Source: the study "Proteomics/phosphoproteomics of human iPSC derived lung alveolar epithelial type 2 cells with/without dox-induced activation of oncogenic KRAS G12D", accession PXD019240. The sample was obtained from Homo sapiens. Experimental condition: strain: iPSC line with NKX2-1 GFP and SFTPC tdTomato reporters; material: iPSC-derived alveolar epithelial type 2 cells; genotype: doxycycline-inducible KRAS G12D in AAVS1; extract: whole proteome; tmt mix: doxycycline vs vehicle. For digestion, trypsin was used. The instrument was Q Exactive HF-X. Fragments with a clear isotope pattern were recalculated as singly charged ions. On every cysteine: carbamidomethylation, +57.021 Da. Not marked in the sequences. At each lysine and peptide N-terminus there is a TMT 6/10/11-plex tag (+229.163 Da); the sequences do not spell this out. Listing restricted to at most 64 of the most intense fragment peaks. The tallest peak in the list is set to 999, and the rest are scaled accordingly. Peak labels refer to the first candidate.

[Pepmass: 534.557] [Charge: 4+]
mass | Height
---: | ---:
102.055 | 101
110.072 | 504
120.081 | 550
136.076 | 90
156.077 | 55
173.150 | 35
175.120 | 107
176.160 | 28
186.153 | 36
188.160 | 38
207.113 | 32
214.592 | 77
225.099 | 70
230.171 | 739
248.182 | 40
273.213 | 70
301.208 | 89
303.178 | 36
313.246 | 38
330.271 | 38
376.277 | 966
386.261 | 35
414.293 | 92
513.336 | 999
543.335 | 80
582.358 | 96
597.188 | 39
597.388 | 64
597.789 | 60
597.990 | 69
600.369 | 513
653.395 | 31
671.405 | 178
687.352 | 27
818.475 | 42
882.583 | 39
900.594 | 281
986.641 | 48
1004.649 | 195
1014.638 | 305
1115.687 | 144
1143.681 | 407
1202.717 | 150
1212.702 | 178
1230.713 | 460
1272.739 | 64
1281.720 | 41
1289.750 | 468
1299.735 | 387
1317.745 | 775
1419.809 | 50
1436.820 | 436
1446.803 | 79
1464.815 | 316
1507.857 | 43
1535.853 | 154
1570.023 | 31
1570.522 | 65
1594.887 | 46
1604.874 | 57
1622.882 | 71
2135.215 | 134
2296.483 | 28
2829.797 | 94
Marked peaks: y1+ +K (376.277), y2+ +H (513.336), y3+ +S (600.369), y4+ +A (671.405), y5+ +F (818.475), b1+ +A (301.208), b2+ +L (414.293), b3+ +E (543.335), b4+ +K (900.594), b5+ +N (1014.638), b6+ +E (1143.681), b7+ +S (1230.713), b8+ +S (1317.745), b9+ +F (1464.815), b10+ +A (1535.853), b11+ +S (1622.882), y3-H2O+ (582.358), y4-H2O+ (653.395), b4-H2O+ (882.583), b7-H2O+ (1212.702), b8-H2O+ (1299.735), b9-H2O+ (1446.803), b11-H2O+ (1604.874), a1+ (273.213), a5+ (986.641), a6+ (1115.687), a7+ (1202.717), a8+ (1289.750), a9+ (1436.820), a10+ (1507.857), a11+ (1594.887), precursor+ (2135.215), int(SH) (225.099), immonium E (102.055), immonium H (110.072), immonium F (120.081), cleaved tag (230.171)
Rank 1: ALEKNESSFASHK
Certainty: confident, 99%
PTMs: only the fixed ones
Calculated monoisotopic mass: 2134.1991 Da
Share of listed intensity explained: 87%
Cleavages seen: 12 of 12
Protein: Regulator of microtubule dynamics protein 1 (RMDN1, Q96DB5)
Species: Homo sapiens
Precursor neutral mass: 2134.199 Da